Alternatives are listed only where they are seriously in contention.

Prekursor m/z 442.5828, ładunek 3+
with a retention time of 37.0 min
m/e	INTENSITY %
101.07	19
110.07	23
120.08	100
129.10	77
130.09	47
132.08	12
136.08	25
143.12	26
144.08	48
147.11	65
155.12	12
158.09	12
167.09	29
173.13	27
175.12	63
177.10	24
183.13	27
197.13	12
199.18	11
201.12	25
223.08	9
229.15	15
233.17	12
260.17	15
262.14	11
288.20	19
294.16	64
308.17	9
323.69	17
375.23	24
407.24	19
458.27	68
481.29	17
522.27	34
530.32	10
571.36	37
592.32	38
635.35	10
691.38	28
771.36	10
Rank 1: (cam)-VHIGQVIM(ox)SIR 0.50 or VH(cam)IGQVIM(ox)SIR 0.20 or something else 0.30
Observed mass: 1324.727 Da
Matched peaks, taking the likeliest candidate:
immonium Q 101.07
immonium H 110.07
a1 129.10
y1-NH3 158.09
y1 175.12
y2 288.20
b2 294.16
int. HIG 308.17
y3 375.23
b3 407.24
y4-CH4SO 458.27
y4 522.27
y5-CH4SO 571.36
b5 592.32
y5 635.35
b6 691.38

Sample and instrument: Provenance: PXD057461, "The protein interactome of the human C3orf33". organism=Homo sapiens. Recorded for this sample: strain: U2OS; material: cells; genotype: stable expression of 3xFlag-tagged C3orf33; treatment: anti-Flag affinity purification; medium: DMEM high glucose with 10% FBS; extract: anti-Flag bead eluate (3xFlag peptide competition). The protein sample was treated with trypsin for digestion. Mass spectrometer used: Q Exactive.